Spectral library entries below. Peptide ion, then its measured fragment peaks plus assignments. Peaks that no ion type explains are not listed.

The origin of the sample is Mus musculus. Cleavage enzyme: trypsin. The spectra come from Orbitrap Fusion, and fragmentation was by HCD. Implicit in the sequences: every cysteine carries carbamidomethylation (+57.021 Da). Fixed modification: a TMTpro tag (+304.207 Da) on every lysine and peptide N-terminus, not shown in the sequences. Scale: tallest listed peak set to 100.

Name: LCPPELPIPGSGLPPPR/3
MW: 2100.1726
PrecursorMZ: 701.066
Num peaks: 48
155.081 4 PG internal
175.120 1 y_1
183.149 20 LP-CO internal
195.113 10 PP internal
211.144 6 LP internal
224.104 3 PGS-H2O internal
227.103 4 PE internal
233.643 3 y_4++
242.114 3 PGS internal
255.146 3 y_2-NH3
272.172 3 y_2
299.135 5 PGSG internal
305.215 3 cleaved tag
324.156 20 PPE internal
340.187 3 PEL internal
352.199 7 y_3-NH3
369.225 5 y_3
390.304 5 a_1
412.220 7 PGSGL internal
418.300 24 b_1
430.244 3 y_9-H2O++
437.241 10 PPEL internal
439.249 14 y_9++
449.252 14 y_4-NH3
466.278 51 y_4
484.187 2 CPPE internal
509.272 2 PIPGSG internal
550.336 7 a_2
578.331 91 b_2
636.384 5 y_6
647.384 2 a_3
675.385 4 b_3
723.416 8 y_7
762.432 2 y_15++
780.439 15 y_8
859.481 2 y_9-H2O
873.485 6 a_5
877.491 100 y_9
901.480 43 b_5
986.567 7 a_6
990.579 5 y_10
996.546 2 b_6-H2O
1014.565 34 b_6
1087.629 51 y_11
1111.613 2 b_7
1196.710 2 a_8
1200.713 3 y_12
1224.699 4 b_8
Conf.: very strong, 99%

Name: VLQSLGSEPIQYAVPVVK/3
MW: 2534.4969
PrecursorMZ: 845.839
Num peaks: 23
101.071 4 immonium Q
136.076 17 immonium Y
258.148 5 SLG internal
305.216 7 cleaved tag
339.204 31 PIQ internal
373.760 11 y_4++
404.285 13 b_1
451.322 61 y_1
502.268 5 PIQY internal
517.368 8 b_2
550.391 28 y_2
645.428 14 b_3
649.457 9 y_3
714.447 9 b_4-H2O
732.460 12 b_4
746.512 100 y_4
765.447 30 y_11-NH3++
827.540 9 b_5-H2O
902.563 13 b_6
989.596 13 b_7
1100.628 16 b_8-H2O
1118.641 68 b_8
1328.772 11 b_10
Conf.: very strong, 99%

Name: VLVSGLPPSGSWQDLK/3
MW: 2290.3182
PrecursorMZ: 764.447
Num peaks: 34
159.092 11 immonium W
167.118 3 PP-CO internal
171.113 3 GL internal
195.113 3 PP internal
282.146 7 PPS internal
305.215 9 cleaved tag
329.146 3 PSGS internal
339.167 4 PPSG internal
376.288 7 a_1
395.244 5 y_4-H2O++
404.284 27 b_1
426.199 7 PPSGS internal
451.321 56 y_1
517.368 39 b_2
564.405 31 y_2
616.437 28 b_3
661.357 9 y_9++
679.432 29 y_3
685.455 4 b_4-H2O
700.877 6 y_10-H2O++
703.470 14 b_4
709.885 100 y_10++
742.479 20 b_5-H2O
760.490 80 b_5
790.466 5 y_4-NH3
807.491 19 y_4
845.580 34 a_6
873.574 78 b_6
993.568 5 y_5
1080.599 5 y_6
1280.751 3 b_11-H2O
1303.693 3 y_9-H2O
1321.707 10 y_9
1418.764 7 y_10
Conf.: very strong, 99%

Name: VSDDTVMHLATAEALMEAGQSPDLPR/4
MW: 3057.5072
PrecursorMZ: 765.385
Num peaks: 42
101.071 4 immonium Q
102.055 9 immonium E
104.053 30 immonium M
110.072 20 immonium H
173.092 5 AT internal
175.119 9 y_1
186.088 14 GQ internal
201.087 7 AE internal
213.088 11 PD internal
233.096 8 ME-CO internal
255.146 14 y_2-NH3
261.091 9 ME internal
272.172 25 y_2
299.172 6 y_5++
300.120 9 SPD internal
305.215 14 cleaved tag
385.257 36 y_3
595.298 43 b_8++
597.337 27 y_5
651.840 60 b_9++
684.370 40 y_6
687.359 51 b_10++
721.373 9 b_4
728.878 47 b_11-H2O++
737.883 19 b_11++
738.386 27 b_11++ M+1
773.401 7 b_12++
773.901 12 b_12++ M+1
812.428 12 y_7
822.416 8 b_5
828.917 8 b_13-H2O++
837.923 86 b_13++
869.452 48 y_8
873.442 100 b_14++
903.471 7 b_6-H2O
921.489 16 b_6
929.985 15 b_15++
930.485 31 b_15++ M+1
940.486 43 y_9
1051.524 9 y_10-H2O
1052.526 36 b_7
1069.529 28 y_10
Conf.: very strong, 99%

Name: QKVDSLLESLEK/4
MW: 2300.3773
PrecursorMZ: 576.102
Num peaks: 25
102.055 18 immonium E
173.129 14 SL-CO internal
201.124 6 SL internal
215.139 4 LE-CO internal
226.164 2 y_1++
243.135 7 LE internal
281.680 9 y_2-H2O++
305.215 10 cleaved tag
433.293 27 b_2++
451.322 65 y_1
482.827 14 b_3++
540.341 49 b_4++
562.354 12 y_2-H2O
580.364 66 y_2
583.856 69 b_5++
631.394 12 b_6-H2O++
640.398 100 b_6++
693.448 6 y_3
696.941 34 b_7++
761.463 20 b_8++
780.480 12 y_4
795.972 28 b_9-H2O++
804.978 9 b_9++
891.521 3 y_5-H2O
909.524 4 y_5
Conf.: very strong, 99%

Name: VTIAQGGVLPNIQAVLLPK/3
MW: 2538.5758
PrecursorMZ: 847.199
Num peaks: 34
171.113 1 AV internal
184.108 3 PN-CO internal
200.103 3 AQ internal
212.103 20 PN internal
214.119 1 GGV internal
284.197 1 AVL internal
299.171 4 QAV internal
305.216 3 cleaved tag
313.188 2 IAQ internal
325.188 15 LPN internal
404.284 7 b_1
451.321 11 y_1
453.247 11 PNIQ internal
505.332 5 b_2
524.284 11 PNIQA internal
548.375 100 y_2
600.404 2 b_3-H2O
618.417 12 b_3
623.354 4 PNIQAV internal
661.459 16 y_3
689.453 13 b_4
774.544 10 y_4
817.512 14 b_5
873.609 3 y_5
874.532 5 b_6
931.556 19 b_7
944.644 3 y_6
1002.630 6 a_8
1030.624 33 b_8
1115.712 2 a_9
1126.682 2 b_9-NH3
1143.708 63 b_9
1354.805 2 b_11
1467.885 2 b_12
Conf.: very strong, 99%